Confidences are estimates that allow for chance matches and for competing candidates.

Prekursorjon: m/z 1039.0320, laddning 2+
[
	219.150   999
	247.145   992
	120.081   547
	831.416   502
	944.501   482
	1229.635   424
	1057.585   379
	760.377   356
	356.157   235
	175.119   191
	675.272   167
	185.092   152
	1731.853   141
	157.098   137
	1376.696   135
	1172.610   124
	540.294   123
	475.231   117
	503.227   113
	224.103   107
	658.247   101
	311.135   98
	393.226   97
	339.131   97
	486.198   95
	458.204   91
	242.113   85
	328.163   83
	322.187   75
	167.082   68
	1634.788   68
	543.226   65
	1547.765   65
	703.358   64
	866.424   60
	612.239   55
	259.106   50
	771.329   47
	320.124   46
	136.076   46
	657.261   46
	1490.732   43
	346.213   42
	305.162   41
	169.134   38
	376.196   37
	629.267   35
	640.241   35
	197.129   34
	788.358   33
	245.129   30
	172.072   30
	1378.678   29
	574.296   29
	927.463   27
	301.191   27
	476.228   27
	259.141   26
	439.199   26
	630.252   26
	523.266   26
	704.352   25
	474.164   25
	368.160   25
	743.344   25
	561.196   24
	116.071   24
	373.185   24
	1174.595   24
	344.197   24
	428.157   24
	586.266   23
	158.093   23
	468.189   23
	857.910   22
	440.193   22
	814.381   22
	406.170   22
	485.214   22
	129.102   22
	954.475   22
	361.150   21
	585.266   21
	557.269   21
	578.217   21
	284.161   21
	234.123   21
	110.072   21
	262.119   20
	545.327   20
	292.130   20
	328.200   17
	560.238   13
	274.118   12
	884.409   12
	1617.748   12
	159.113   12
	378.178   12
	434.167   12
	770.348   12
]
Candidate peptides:
- FVVPSGNFGDILAGYFAFR | very strong
Mods: none
Elemental formula: C101H141N23O25
Calculated monoisotopic mass: 2076.0469 Da
Protein: Threonine synthase (NCU03425, Q1K5C3)
Measured neutral mass: 2076.049 Da
Order not fixed by the main ion series: F1-V2
Labelled peaks: a(2) 219.150, b(2) 247.145, imm F 120.081, y(7) 831.416, y(8) 944.501, y(11) 1229.635, y(9) 1057.585, y(6) 760.377, internal PSGN 356.157, y(1) 175.119, internal PS 185.092, y(16) 1731.853, internal PS-CO 157.098, y(12) 1376.696, y(10) 1172.610, y(4) 540.294, internal PSGNF 503.227, internal PSG-H2O 224.103, y(3) 393.226, internal PSG 242.113, y(2) 322.187, internal PS-H2O 167.082, y(15) 1634.788, y(14) 1547.765, y(5) 703.358, y(16) 2+ 866.424, internal SGN 259.106, internal FGD 320.124, imm Y 136.076, y(13) 1490.732, b(3) 346.213, y(2)-NH3 305.162, internal VP-CO 169.134, y(3)-NH3 376.196, internal VP 197.129, internal GN 172.072, internal AGYF 439.199, y(4)-NH3 523.266, internal GYF 368.160, y(1)-NH3 158.093, y(16)-NH3 2+ 857.910, internal SGNF 406.170, internal VPS 284.161, internal NF-CO 234.123, internal NF 262.119, internal AGY 292.130, b(3)-H2O 328.200, internal NFGD 434.167

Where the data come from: Organism: Neurospora crassa. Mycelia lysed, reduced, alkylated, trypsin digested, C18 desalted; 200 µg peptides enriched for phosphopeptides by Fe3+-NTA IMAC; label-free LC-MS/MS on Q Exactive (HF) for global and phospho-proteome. Conditions of this sample: strain: FGSC 2489; genotype: wild type; medium: Vogel's salts, pre-grown on 2% sucrose; treatment: D-galacturonic acid + L-rhamnose; dose: 1 mM each; time: 2 minute. Peptides were generated by digestion with trypsin.